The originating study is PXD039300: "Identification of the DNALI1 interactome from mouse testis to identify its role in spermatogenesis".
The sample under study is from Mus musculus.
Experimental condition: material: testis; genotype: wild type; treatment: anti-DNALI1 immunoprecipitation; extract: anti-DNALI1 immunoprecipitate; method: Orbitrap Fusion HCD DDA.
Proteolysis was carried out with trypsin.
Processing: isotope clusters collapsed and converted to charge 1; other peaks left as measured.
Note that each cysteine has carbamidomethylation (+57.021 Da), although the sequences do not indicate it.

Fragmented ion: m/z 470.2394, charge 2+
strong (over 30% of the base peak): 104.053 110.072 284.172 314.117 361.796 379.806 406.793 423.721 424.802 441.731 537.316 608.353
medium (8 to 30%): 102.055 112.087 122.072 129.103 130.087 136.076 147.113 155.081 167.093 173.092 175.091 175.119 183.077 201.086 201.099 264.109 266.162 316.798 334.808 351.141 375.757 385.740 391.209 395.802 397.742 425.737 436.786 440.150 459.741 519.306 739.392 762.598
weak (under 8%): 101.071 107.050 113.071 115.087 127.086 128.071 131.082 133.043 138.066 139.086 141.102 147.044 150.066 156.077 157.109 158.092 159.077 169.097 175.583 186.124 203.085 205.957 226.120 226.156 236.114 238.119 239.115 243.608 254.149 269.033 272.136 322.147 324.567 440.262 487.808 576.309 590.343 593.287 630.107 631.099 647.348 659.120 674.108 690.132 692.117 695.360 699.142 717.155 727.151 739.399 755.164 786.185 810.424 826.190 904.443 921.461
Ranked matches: {"EAMAPK(+27.99)HK": "90%"}
Share of listed intensity explained: 36%
Backbone bonds with an ion: 7 of 7
Protein: Beta-casein (CSN2, P02666)
Position in protein: 115-122
Protein's organism: Bos taurus
Observed mass: 938.464 Da
Stretches of unproven order: none
Matched peaks: 147.113 y(1), 284.172 y(2), 440.262 y(3), 537.316 y(4), 608.353 y(5), 739.392 y(6), 810.424 y(7), 201.086 b(2), 129.103 y(1)-H2O, 130.087 y(1)-NH3, 266.162 y(2)-H2O, 519.306 y(4)-H2O, 183.077 b(2)-H2O, 314.117 b(3)-H2O, 102.055 a(1), 173.092 a(2), 391.209 PK(+27.99)H internal, 104.053 M immonium, 110.072 H immonium